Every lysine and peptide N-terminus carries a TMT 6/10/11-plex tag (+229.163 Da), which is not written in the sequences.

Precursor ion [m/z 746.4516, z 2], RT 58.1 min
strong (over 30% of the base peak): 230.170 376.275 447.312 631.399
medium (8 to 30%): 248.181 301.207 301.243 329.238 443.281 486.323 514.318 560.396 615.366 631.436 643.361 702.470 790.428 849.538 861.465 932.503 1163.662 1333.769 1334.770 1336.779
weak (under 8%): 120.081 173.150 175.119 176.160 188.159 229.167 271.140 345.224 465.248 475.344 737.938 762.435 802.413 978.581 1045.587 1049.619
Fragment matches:
- 120.081: F immonium
- 230.170: cleaved tag
- 301.243: a1+
- 329.238: b1+
- 443.281: b2+
- 447.312: y2+
- 486.323: a3+
- 514.318: b3+
- 560.396: y3+
- 615.366: a4+
- 631.436: y4+
- 643.361: b4+
- 702.470: y5+
- 737.938: parent-NH3++
- 762.435: a5+
- 790.428: b5+
- 849.538: y6+
- 861.465: b6+
- 932.503: b7+
- 978.581: y7+
- 1045.587: b8+
- 1049.619: y8+
- 1163.662: y9+
ID: VNAEFAALKA, 0.99
Modified residues: only the fixed ones
Calculated mass: 1490.8863 Da
Error: +1.6 ppm
Backbone bonds with an ion: 8 of 9
Specificity: one end was not made by the enzyme

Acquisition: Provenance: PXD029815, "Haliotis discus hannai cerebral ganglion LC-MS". Sample: Haliotis discus hannai. Experimental condition: run type: fraction series; material: cerebral ganglion; time of day: 00:00 (group D) and 12:00 (group L) mixed in TMT set. The proteins were cleaved with trypsin. Note that the data were acquired on LTQ FT with HCD fragmentation.